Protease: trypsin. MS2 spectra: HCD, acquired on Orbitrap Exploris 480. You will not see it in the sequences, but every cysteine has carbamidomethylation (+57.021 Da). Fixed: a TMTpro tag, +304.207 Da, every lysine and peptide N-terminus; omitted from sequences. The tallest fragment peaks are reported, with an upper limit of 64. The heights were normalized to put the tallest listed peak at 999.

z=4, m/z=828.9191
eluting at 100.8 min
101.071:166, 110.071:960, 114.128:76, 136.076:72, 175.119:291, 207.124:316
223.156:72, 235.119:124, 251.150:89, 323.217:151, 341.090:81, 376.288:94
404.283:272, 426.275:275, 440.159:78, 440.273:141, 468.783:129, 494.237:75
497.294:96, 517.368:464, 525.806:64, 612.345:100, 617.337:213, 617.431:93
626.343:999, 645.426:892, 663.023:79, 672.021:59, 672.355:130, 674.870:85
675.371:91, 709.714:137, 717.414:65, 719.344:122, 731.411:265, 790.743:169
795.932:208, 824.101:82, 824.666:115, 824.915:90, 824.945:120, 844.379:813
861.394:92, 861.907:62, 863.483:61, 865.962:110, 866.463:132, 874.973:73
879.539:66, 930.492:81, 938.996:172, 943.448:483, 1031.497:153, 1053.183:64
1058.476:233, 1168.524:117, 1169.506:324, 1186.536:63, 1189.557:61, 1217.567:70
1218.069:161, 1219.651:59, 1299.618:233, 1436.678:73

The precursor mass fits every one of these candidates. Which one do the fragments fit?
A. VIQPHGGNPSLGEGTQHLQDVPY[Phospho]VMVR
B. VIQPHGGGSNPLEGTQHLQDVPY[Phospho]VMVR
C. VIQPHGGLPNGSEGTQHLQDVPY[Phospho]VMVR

Selected: B, VIQPHGGGSNPLEGTQHLQDVPY[Phospho]VMVR. Counting the matched b and y ions gives 23 for A, 27 for B and 23 for C.

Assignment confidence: almost certain
Peaks accounted for:
- 101.071: imm(Q)
- 110.071: imm(H)
- 136.076: imm(Y)
- 175.119: y1
- 207.124: PH-CO internal
- 223.156: HL-CO internal
- 235.119: PH internal
- 251.150: HL internal
- 341.090: PY[Phospho] internal
- 376.288: a1
- 404.283: b1
- 440.159: VPY[Phospho] internal
- 440.273: b5++
- 468.783: b6++
- 494.237: HLQD internal
- 497.294: b7++
- 517.368: b2
- 525.806: b8++
- 617.337: b10-H2O++
- 617.431: a3
- 626.343: b10++
- 645.426: b3
- 672.021: b17+++
- 672.355: b17+++ 13C
- 674.870: b11++
- 675.371: b11++ 13C
- 709.714: b18+++
- 731.411: b12++
- 790.743: b20+++
- 795.932: b13++
- 824.666: prec-NH3++++
- 824.915: prec-NH3++++ 13C
- 844.379: y6
- 861.907: y14++
- 865.962: b15-H2O++
- 866.463: b15-H2O++ 13C
- 874.973: b15++
- 879.539: b5
- 930.492: b16-NH3++
- 938.996: b16++
- 943.448: y7
- 1031.497: y17++
- 1058.476: y8
- 1168.524: y9-H2O
- 1169.506: y9-NH3
- 1186.536: y9
- 1217.567: y22++
- 1218.069: y22++ 13C
- 1299.618: y10
- 1436.678: y11